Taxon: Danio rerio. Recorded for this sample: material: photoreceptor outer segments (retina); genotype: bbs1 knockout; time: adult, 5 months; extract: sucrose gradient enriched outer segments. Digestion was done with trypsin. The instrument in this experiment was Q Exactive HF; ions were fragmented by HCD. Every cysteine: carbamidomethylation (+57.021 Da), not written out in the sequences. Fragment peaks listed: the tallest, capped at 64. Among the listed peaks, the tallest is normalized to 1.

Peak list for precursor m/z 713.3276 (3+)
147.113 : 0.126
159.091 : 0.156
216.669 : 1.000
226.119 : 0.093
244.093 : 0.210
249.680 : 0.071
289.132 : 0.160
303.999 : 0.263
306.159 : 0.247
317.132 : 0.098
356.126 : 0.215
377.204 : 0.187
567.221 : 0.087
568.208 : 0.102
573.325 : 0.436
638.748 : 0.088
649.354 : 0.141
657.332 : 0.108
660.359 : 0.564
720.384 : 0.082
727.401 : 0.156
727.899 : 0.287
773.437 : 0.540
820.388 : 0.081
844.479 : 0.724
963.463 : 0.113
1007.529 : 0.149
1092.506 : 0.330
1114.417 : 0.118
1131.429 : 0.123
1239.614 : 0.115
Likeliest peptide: QPM[+15.9949]TEGDAGNNYAISPVTEK (90%)
PTMs: oxidation on M3 | Formula: C89H140N24O35S | Calculated mass: 2136.9634 Da | Precursor error: -1.1 ppm | Neutral mass: 2136.961 Da | Order not shown by the fragments: Q1-P2, M3-N11, P16-V17, T18-E19
Fragment ions:
147.113 : 0.126 y1
159.091 : 0.156 unknown
216.669 : 1.000 unknown
226.119 : 0.093 b2
244.093 : 0.210 int(GDA)
249.680 : 0.071 unknown
289.132 : 0.160 unknown
303.999 : 0.263 unknown
306.159 : 0.247 unknown
317.132 : 0.098 unknown
356.126 : 0.215 b3-NH3
377.204 : 0.187 y3
567.221 : 0.087 unknown
568.208 : 0.102 unknown
573.325 : 0.436 y5
638.748 : 0.088 unknown
649.354 : 0.141 unknown
657.332 : 0.108 unknown
660.359 : 0.564 y6
720.384 : 0.082 unknown
727.401 : 0.156 unknown
727.899 : 0.287 unknown
773.437 : 0.540 y7
820.388 : 0.081 unknown
844.479 : 0.724 y8
963.463 : 0.113 unknown
1007.529 : 0.149 unknown
1092.506 : 0.330 unknown
1114.417 : 0.118 b11-NH3
1131.429 : 0.123 b11
1239.614 : 0.115 unknown